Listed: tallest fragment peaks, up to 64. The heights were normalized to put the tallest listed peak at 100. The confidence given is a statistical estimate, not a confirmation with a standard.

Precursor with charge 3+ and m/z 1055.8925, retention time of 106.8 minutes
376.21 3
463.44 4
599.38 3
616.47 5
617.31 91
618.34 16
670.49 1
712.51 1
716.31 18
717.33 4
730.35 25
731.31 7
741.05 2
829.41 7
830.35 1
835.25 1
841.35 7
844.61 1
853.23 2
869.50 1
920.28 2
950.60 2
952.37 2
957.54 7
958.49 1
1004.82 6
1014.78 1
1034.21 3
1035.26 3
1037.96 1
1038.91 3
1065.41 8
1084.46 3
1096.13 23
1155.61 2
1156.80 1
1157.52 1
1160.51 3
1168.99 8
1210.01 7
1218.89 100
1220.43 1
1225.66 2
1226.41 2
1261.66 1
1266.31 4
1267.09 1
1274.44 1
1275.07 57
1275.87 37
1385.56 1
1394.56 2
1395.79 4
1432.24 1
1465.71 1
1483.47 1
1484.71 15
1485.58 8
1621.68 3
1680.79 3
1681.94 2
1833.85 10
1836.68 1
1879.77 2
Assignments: [(376.21, "y1"), (463.44, "y2"), (617.31, "y4 or b4"), (716.31, "b5"), (717.33, "b5 13C"), (730.35, "y5"), (731.31, "y5 13C"), (829.41, "y6"), (830.35, "y6 13C"), (957.54, "y7"), (958.49, "y7 13C"), (1004.82, "b18++"), (1084.46, "b9"), (1096.13, "b20-H2O++"), (1168.99, "b21++"), (1218.89, "b22++"), (1225.66, "y22++"), (1275.07, "b23++ or y23++"), (1395.79, "b26++"), (1484.71, "b13"), (1485.58, "b13 13C"), (1680.79, "b15"), (1879.77, "b17")]
Call: [TMT6plex]-ANSDVPGDVADDVPVAQETVQVIPGSK[TMT6plex]
Conf.: 0.99
Next best: none
Mods: a TMT 6/10/11-plex tag on the N-terminus and a TMT 6/10/11-plex tag on K27 | Formula: C131[13C]8H227N33[15N]2O48 | Mass error: -1.6 ppm | Explained intensity: 72% | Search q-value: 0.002 | Taxon: Mus musculus

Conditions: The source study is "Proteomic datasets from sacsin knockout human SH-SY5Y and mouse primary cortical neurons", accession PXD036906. The sample under study is from Mus musculus. The proteins underwent trypsin digestion. Fragmentation used: CID. The fragment scans are low resolution (about ±0.5 m/z).